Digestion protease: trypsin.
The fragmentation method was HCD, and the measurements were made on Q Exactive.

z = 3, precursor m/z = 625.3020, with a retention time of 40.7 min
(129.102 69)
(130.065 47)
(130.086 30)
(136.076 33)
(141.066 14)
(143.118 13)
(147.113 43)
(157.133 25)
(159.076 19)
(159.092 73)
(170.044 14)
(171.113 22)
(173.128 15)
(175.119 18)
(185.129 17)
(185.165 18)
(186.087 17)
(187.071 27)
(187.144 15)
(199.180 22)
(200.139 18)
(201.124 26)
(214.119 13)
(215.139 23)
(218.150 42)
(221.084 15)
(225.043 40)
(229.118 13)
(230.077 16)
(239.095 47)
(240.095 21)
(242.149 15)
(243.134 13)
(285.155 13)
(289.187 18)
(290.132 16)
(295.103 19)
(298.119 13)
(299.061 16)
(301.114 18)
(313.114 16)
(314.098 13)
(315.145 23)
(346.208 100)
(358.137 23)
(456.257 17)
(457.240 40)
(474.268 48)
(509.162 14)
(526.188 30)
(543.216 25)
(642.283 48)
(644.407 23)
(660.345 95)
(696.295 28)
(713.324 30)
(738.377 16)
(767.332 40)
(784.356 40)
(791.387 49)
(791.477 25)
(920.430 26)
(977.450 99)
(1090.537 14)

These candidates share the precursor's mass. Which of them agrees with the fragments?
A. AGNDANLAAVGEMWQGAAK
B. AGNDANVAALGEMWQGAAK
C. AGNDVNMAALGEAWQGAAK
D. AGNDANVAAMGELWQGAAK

Best fit: B
The counts of b and y ions that match are 11 for A, 15 for B, 7 for C and 12 for D.

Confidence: 0.99
Interpreted peaks: {"346.208": "y4", "977.450": "y9", "660.345": "y6", "159.092": "Imm-W", "129.102": "y1-H2O", "791.387": "y7", "474.268": "y5", "642.283": "b7", "147.113": "y1", "218.150": "y2", "767.332": "b9-NH3", "784.356": "b9", "457.240": "y5-NH3", "713.324": "b8", "526.188": "b6-NH3", "130.086": "y1-NH3", "696.295": "b8-NH3", "187.071": "int DA", "920.430": "y8", "201.124": "y2-NH3", "157.133": "int AL-CO", "543.216": "b6", "358.137": "b4", "315.145": "int WQ", "171.113": "int VA", "159.076": "int DA-CO", "289.187": "y3", "301.114": "int NDA", "200.139": "y2-H2O", "185.129": "int AL", "186.087": "int AN", "230.077": "int ND", "242.149": "int VAA", "1090.537": "y10", "285.155": "int ANV", "143.118": "int VA-CO", "214.119": "int NV"}